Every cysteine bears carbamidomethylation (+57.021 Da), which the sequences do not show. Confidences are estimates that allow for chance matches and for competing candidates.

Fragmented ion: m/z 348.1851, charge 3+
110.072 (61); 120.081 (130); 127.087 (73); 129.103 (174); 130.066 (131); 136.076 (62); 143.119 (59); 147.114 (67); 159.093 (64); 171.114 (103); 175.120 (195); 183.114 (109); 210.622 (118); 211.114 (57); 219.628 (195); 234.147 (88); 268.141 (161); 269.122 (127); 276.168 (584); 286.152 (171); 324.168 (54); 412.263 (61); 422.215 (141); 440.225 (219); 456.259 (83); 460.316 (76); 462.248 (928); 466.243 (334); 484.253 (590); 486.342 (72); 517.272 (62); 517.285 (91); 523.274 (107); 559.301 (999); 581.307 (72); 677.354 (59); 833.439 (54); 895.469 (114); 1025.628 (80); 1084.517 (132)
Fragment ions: {"175.120": "y1 +R", "276.168": "y2 +T", "462.248": "y3 +W", "559.301": "y4 +P", "286.152": "b2 +ER", "484.253": "b4 +PT", "581.307": "b5 +P", "268.141": "b2-H2O", "466.243": "b4-H2O", "456.259": "a4", "159.093": "imm W"}
Likeliest peptide: ERPTPWTR (confidence 99%)
Precursor error: -2.0 ppm; Matched intensity: 59%; Bond coverage: 5 of 7; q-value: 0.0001; From protein: Decreased expression in renal and prostate cancer protein (DERPC, P0CG12); Species: Homo sapiens; Observed mass: 1041.533 Da

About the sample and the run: The sample was taken from Homo sapiens. The enzyme used for digestion was trypsin. Note that the instrument was Orbitrap Exploris 480. Fragment m/z values are singly charged equivalents where a charge could be assigned, and as recorded otherwise.